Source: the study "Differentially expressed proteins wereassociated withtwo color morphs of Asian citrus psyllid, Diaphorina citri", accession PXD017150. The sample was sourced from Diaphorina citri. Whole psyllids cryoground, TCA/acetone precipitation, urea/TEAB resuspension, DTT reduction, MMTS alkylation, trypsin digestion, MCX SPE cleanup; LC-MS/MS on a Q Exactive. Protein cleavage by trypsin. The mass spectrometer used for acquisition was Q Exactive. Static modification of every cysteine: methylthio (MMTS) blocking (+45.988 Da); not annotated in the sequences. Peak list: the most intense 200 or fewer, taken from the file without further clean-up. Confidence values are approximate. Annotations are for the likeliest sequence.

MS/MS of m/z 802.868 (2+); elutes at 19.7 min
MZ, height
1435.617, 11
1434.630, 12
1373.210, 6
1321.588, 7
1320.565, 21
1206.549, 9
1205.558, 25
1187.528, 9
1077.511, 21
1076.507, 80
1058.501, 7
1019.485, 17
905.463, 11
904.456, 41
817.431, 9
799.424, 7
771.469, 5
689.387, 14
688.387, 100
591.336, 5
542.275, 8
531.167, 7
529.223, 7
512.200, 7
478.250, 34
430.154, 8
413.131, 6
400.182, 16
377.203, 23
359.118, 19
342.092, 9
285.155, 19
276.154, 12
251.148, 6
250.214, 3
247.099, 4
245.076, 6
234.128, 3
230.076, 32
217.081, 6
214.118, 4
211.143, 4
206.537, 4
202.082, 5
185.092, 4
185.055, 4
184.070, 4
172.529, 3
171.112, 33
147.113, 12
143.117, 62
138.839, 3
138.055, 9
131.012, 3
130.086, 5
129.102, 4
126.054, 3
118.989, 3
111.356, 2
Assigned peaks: y1 at 147.113; y2 at 276.154; y3 at 377.203; y4 at 478.250; y5 at 591.336; y6 at 688.387; y7 at 817.431; y8 at 904.456; y9 at 1019.485; y10 at 1076.507; y11 at 1205.558; y12 at 1320.565; y13 at 1434.630; b2 at 171.112; b3 at 285.155; b4 at 400.182; b5 at 529.223; y1-H2O at 129.102; y1-NH3 at 130.086; y7-H2O at 799.424; y10-H2O at 1058.501; y11-H2O at 1187.528; b5-NH3 at 512.200; a2 at 143.117; internal ND-CO at 202.082; internal PL at 211.143; internal VN at 214.118; internal SE at 217.081; internal ND at 230.076; internal DE at 245.076; internal NDE at 359.118; y6 13C at 689.387; y8 13C at 905.463; y10 13C at 1077.511
Leading candidate: AVNDEGDSEPLTTEK
Assignment confidence: very strong, 99%
Elemental formula: C65H105N17O30; Bonds covered: 13 of 14; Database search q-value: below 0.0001; Source protein: LOW QUALITY PROTEIN: twitchin-like (LOC103512392, A0A3Q0IZK0); Location: 2493-2507; Precursor neutral mass: 1603.721 Da